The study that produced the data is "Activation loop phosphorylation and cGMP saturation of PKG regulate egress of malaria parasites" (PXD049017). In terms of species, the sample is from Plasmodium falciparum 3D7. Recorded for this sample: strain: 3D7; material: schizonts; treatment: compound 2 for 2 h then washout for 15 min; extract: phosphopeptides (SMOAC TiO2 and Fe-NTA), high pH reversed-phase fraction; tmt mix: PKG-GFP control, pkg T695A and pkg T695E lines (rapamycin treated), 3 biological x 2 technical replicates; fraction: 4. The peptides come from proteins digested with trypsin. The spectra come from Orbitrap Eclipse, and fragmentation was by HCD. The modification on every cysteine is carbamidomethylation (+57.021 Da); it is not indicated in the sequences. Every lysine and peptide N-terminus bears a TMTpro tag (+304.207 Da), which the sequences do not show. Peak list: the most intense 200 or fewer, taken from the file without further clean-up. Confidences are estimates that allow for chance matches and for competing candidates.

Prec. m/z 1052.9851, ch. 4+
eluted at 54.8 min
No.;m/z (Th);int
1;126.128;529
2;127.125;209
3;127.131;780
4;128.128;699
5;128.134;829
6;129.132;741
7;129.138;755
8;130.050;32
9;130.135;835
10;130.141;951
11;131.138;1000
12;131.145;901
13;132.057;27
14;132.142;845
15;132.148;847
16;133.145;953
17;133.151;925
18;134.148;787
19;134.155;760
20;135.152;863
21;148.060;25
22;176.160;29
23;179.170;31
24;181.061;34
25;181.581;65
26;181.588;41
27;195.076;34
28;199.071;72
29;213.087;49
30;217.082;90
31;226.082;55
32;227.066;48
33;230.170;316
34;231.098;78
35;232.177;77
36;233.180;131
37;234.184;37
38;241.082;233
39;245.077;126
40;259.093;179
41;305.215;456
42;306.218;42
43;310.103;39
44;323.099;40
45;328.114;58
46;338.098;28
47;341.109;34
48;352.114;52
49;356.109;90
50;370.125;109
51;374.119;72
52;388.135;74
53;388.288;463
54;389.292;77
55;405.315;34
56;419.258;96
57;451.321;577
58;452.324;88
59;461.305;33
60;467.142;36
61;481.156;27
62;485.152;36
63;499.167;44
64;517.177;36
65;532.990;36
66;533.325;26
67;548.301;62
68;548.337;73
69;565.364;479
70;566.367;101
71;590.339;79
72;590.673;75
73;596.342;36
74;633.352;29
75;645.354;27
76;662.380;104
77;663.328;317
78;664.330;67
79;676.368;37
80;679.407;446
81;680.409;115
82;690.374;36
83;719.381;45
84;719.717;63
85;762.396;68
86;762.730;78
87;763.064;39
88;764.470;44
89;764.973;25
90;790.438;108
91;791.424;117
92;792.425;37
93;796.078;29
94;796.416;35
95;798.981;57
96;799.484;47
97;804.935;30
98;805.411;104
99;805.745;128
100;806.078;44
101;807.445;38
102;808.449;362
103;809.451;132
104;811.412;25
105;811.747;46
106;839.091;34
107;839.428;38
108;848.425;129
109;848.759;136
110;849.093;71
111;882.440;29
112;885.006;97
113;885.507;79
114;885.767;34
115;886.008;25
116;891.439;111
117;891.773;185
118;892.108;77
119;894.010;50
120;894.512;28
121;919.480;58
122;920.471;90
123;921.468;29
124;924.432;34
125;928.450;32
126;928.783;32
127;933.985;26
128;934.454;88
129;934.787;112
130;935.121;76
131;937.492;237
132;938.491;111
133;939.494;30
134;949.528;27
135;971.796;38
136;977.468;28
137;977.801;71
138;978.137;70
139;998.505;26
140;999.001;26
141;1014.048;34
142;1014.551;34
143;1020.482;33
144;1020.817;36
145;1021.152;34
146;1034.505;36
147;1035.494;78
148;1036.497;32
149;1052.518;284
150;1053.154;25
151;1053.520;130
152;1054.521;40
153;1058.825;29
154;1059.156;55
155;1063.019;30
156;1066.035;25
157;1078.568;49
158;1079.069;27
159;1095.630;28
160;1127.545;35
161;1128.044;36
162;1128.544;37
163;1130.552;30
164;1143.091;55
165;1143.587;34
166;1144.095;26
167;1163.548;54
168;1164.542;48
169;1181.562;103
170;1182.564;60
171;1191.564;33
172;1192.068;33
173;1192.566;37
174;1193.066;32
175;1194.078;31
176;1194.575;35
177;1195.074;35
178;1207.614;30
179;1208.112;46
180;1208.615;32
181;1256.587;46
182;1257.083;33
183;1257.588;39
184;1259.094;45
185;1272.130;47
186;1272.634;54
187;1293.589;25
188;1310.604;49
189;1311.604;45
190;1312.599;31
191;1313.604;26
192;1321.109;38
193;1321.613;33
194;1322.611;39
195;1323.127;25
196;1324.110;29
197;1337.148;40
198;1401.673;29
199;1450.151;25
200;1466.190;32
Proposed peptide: NEDKKS(ph)GDEEEEEEEEEEDEENNK
Match probability: 0.99
Modifications: phosphorylation on S6 | Formula: C144[13C]28H271N34[15N]8O76P | Calculated monoisotopic mass: 4207.9072 Da | Precursor mass error: +1.0 ppm | Share of listed intensity explained: 77% | Cleavages seen: 13 of 23 | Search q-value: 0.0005 | Source protein: DNA/RNA-binding protein ALBA2 (ALBA2, Q8IDN4) | Protein positions: 93-116 | Order not shown by the fragments: S6-D8, E18-D19
Fragment annotation: 131.14 reporter | 133.15 reporter | 130.14 reporter | 133.15 reporter | 131.15 reporter | 135.15 reporter | 132.15 reporter | 132.14 reporter | 130.14 reporter | 128.13 reporter | 134.15 reporter | 127.13 reporter | 134.16 reporter | 129.14 reporter | 129.13 reporter | 128.13 reporter | 451.32 y1+ | 126.13 reporter | 565.36 y2+ | 305.22 intact tag | 679.41 y3+ | 808.45 y4+ | 663.33 b3+ | 937.49 y5+ | 241.08 EE-H2O internal | 127.13 reporter | 259.09 EE internal | 809.45 y4+ isotope | 245.08 ED internal | 791.42 y4-NH3+ | 680.41 y3+ isotope | 938.49 y5+ isotope | 370.13 EEE-H2O internal | 790.44 y4-H2O+ | 662.38 y3-NH3+ | 1181.56 y7+ | 566.37 y2+ isotope | 885.01 b8-H3PO4++ | 419.26 b1+ | 356.11 DEE-H2O internal | 217.08 ED-CO internal | 920.47 y5-NH3+ | 452.32 y1+ isotope | 885.51 b8-H3PO4++ isotope | 1035.49 y6-NH3+ | 231.10 EE-CO internal | 388.14 EEE internal | 548.34 y2-NH3+ | 374.12 DEE internal | 664.33 b3+ isotope | 548.30 b2+ | 1182.56 y7+ isotope | 919.48 y5-H2O+ | 798.98 b6-H3PO4++ | 1143.09 b12-H3PO4++ | 1272.63 b14-H3PO4++ isotope | 1163.55 y7-H2O+ | 1310.60 y8+ | 1078.57 b11-H3PO4++ | 227.07 ED-H2O internal | 1164.54 y7-H2O+ isotope | 799.48 b6-H3PO4++ isotope | 1272.13 b14-H3PO4++ | 1208.11 b13-H3PO4++ isotope | 1311.60 y8+ isotope | 764.47 b5++ | 306.22 intact tag isotope | 792.43 y4-NH3+ isotope | 1034.51 y6-H2O+ | 517.18 EEEE internal | 1014.05 b10-H3PO4++ | 1014.55 b10-H3PO4++ isotope | 1143.59 b12-H3PO4++ isotope | 1036.50 y6-NH3+ isotope | 1208.62 b13-H3PO4++ 2nd isotope | 1312.60 y8+ 2nd isotope | 1207.61 b13-H3PO4++ | 939.49 y5+ 2nd isotope | 921.47 y5-NH3+ isotope | 1095.63 b4+ | 949.53 b9-H3PO4++ | 1079.07 b11-H3PO4++ isotope | 1144.10 b12-H3PO4++ 2nd isotope | 1313.60 y8+ 3rd isotope | 933.99 b8++ | 886.01 b8-H3PO4++ 2nd isotope | 764.97 b5++ isotope | 1293.59 y8-NH3+